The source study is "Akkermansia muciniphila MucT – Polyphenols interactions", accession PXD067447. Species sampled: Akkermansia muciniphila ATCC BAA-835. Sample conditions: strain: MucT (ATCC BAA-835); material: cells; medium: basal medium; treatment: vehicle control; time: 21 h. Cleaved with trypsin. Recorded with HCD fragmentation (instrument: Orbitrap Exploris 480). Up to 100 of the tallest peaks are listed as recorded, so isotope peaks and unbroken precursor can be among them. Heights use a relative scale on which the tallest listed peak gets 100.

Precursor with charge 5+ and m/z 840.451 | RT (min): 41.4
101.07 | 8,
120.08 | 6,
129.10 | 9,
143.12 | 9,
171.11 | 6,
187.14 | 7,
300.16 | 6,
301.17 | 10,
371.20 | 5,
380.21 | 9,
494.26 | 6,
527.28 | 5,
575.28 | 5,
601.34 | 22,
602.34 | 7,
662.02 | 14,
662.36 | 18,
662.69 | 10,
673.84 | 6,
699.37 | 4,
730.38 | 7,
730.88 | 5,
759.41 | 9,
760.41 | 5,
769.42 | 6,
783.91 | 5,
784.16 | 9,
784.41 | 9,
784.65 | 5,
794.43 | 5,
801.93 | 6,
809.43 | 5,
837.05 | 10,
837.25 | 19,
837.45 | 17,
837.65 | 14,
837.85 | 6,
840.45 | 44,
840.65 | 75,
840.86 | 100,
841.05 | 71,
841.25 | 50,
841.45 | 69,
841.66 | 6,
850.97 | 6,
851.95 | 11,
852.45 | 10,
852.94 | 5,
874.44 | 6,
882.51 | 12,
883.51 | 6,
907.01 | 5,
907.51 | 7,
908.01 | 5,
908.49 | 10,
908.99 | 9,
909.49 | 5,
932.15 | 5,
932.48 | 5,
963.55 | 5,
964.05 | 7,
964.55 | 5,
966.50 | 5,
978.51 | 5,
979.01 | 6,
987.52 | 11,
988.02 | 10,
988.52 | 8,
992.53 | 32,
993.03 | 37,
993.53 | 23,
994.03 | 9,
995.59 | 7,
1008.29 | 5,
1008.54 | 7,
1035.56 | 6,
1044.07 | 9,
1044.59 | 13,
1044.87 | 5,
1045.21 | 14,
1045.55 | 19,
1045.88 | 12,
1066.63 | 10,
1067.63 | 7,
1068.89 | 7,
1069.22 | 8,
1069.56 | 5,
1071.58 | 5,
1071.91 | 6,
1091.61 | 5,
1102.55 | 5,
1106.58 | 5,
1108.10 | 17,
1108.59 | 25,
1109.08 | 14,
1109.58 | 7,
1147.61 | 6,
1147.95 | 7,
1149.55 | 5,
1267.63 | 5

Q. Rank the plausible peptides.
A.
1) AVENINKIIAPEISGHDATLQPAIDKIMIDLDGTPNKSR | near certain, 99%

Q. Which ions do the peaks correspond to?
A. 101.07 [imm. Q]; 143.12 [a2]; 171.11 [b2]; 300.16 [b3]; 301.17 [y5 2+]; 371.20 [y7-H2O 2+]; 380.21 [y7 2+]; 494.26 [y9 2+]; 527.28 [b5]; 601.34 [y5]; 602.34 [y5 isotope]; 662.02 [y18 3+]; 662.36 [y18 3+ isotope]; 662.69 [y18 3+ 2nd isotope]; 673.84 [y12 2+]; 730.38 [y13 2+]; 730.88 [y13 2+ isotope]; 759.41 [y7]; 760.41 [y7 isotope]; 769.42 [b7]; 794.43 [y14 2+]; 837.05 [precursor-NH3 5+]; 837.25 [precursor-NH3 5+ isotope]; 837.45 [precursor-NH3 5+ 2nd isotope]; 837.65 [precursor-NH3 5+ 3rd isotope]; 840.45 [precursor 5+]; 840.65 [precursor 5+ isotope]; 840.86 [precursor 5+ 2nd isotope]; 841.05 [precursor 5+ 3rd isotope]; 851.95 [y15 2+]; 852.45 [y15 2+ isotope]; 852.94 [y15 2+ 2nd isotope]; 874.44 [y8]; 882.51 [b8]; 883.51 [b8 isotope]; 908.49 [y16 2+]; 908.99 [y16 2+ isotope]; 909.49 [y16 2+ 2nd isotope]; 978.51 [b19-H2O 2+]; 979.01 [b19-H2O 2+ isotope]; 987.52 [y9]; 988.52 [y9 isotope]; 992.53 [y18 2+]; 993.03 [y18 2+ isotope]; 993.53 [y18 2+ 2nd isotope]; 994.03 [y18 2+ 3rd isotope]; 995.59 [b9]; 1044.07 [b20 2+]; 1044.87 [y29 3+]; 1045.21 [y29 3+ isotope]; 1045.55 [y29 3+ 2nd isotope]; 1045.88 [y29 3+ 3rd isotope]; 1066.63 [b10]; 1067.63 [b10 isotope]; 1102.55 [y10]; 1108.10 [b21 2+]; 1147.61 [b22-H2O 2+]

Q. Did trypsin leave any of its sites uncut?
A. 3 left uncut: after K7, K26 and K37.

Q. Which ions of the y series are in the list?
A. y5, y7, y8, y9, y10, y12, y13, y14, y15, y16, y18 and y29.

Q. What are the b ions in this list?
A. b2, b3, b5, b7, b8, b9, b10, b20 and b21.

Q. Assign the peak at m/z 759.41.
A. The ion y7 gives the peak at m/z 759.41; it corresponds to the last 7 residues (GTPNKSR), charge 1+.